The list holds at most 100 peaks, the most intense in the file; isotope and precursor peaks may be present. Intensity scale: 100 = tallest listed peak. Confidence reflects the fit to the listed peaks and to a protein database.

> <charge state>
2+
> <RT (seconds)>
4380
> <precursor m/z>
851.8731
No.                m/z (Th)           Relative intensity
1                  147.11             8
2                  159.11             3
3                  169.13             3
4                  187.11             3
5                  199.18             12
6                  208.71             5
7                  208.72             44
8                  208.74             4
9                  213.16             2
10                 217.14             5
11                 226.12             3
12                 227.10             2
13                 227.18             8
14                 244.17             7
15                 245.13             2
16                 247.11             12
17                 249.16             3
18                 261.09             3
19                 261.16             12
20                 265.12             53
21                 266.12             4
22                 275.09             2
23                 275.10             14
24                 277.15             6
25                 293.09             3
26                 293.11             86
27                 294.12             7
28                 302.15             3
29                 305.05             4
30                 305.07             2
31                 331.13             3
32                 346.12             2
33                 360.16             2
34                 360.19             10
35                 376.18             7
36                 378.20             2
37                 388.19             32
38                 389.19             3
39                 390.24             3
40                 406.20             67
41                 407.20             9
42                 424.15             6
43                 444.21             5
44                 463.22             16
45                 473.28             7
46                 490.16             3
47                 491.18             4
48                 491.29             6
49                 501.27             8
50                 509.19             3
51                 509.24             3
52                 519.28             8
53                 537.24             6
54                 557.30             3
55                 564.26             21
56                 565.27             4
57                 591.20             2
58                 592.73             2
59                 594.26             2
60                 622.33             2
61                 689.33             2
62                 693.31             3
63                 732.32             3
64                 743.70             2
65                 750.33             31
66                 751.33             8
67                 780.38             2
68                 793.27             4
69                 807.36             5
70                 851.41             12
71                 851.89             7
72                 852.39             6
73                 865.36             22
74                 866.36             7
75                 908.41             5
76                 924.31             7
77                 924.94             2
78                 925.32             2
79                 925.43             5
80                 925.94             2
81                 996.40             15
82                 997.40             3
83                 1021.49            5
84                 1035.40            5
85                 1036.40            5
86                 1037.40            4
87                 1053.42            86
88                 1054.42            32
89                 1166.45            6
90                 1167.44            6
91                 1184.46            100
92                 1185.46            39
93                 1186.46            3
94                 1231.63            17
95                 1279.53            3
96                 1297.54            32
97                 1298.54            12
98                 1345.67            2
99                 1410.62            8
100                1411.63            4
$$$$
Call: EYLIMGMDGETSDNK, very strong, 99%
Formula: C70H111N17O28S2 | Calculated monoisotopic mass: 1701.7226 Da | Precursor error: +5.3 ppm | Bonds covered: 13 of 14 | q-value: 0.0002 | Measured neutral mass: 1701.732 Da | Residues whose order the peaks leave open: E1-Y2
Annotated peaks: [(147.11, "y1"), (199.18, "int(LI-CO)"), (217.14, "int(IM-CO)"), (227.18, "int(LI)"), (245.13, "int(IM)"), (249.16, "int(YL-CO)"), (261.16, "y2"), (265.12, "a2"), (266.12, "a2+i"), (275.10, "b2-H2O"), (277.15, "int(YL)"), (293.11, "b2"), (294.12, "b2+i"), (302.15, "int(IMG)"), (376.18, "y3"), (378.20, "a3"), (388.19, "b3-H2O"), (389.19, "b3-H2O+i"), (390.24, "int(YLI)"), (406.20, "b3"), (407.20, "b3+i"), (463.22, "y4"), (491.29, "a4"), (501.27, "b4-H2O"), (519.28, "b4"), (564.26, "y5"), (565.27, "y5+i"), (592.73, "y11²⁺"), (689.33, "b6-H2O"), (693.31, "y6"), (732.32, "y7-H2O"), (750.33, "y7"), (751.33, "y7+i"), (865.36, "y8"), (866.36, "y8+i"), (996.40, "y9"), (997.40, "y9+i"), (1035.40, "y10-H2O"), (1036.40, "y10-NH3"), (1037.40, "y10-NH3+i"), (1053.42, "y10"), (1054.42, "y10+i"), (1166.45, "y11-H2O"), (1167.44, "y11-NH3"), (1184.46, "y11"), (1185.46, "y11+i"), (1186.46, "y11+2i"), (1279.53, "y12-H2O"), (1297.54, "y12"), (1298.54, "y12+i"), (1410.62, "y13"), (1411.63, "y13+i")]

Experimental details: The sample is from Mus musculus. The study tests how amyloid pathology in the 5xFAD Alzheimer's disease mouse model changes the cerebrospinal fluid proteome, using an improved CSF collection method. CSF from 7-month-old 5xFAD mice and wild-type littermates (n = 5 each) was analysed by label-free LC-MS/MS with both data-dependent and data-independent acquisition. Experimental condition: material: cerebrospinal fluid. The digest was prepared with trypsin. MS2 spectra: HCD, acquired on Q Exactive HF.